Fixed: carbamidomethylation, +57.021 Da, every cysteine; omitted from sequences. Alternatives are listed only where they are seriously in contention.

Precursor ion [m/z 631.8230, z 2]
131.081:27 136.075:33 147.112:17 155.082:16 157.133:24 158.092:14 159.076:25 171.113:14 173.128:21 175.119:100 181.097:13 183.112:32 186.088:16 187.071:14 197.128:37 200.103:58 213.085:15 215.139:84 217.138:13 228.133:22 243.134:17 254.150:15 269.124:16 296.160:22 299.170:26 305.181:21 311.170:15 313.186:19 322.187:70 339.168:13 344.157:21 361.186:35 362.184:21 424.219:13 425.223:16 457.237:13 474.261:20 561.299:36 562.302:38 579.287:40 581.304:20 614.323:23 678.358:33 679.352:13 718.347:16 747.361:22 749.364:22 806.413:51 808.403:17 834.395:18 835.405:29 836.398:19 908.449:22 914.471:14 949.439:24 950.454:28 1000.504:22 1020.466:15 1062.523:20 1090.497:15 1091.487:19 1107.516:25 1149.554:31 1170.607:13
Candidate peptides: {"ISGPTEVAADFR": "99%"}
Modified residues: none
Precursor mass error: +0.9 ppm
Matched intensity: 24%
Bonds covered: 7 of 11
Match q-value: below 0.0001
Source protein: NAD binding site:FAD dependent oxidoreductase (Rmet_1140, Q1LPA0)
Residues: 318-329
Observed mass: 1261.631 Da
Residues the ladder does not order: G3-P4, T5-E6, A8-D10
Fragment annotation:
m/z 175.119: y1
m/z 322.187: y2
m/z 579.287: y5
m/z 678.358: y6
m/z 183.112: b2-H2O
m/z 1149.554: y11
m/z 908.449: y8
m/z 173.128: a2
m/z 1062.523: y10
m/z 158.092: y1-NH3

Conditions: Sample from Cupriavidus metallidurans CH34. The sample: medium: Tris-buffered mineral salt medium with sodium gluconate. Digestion protease: trypsin. These are HCD spectra acquired on Orbitrap Exploris 480.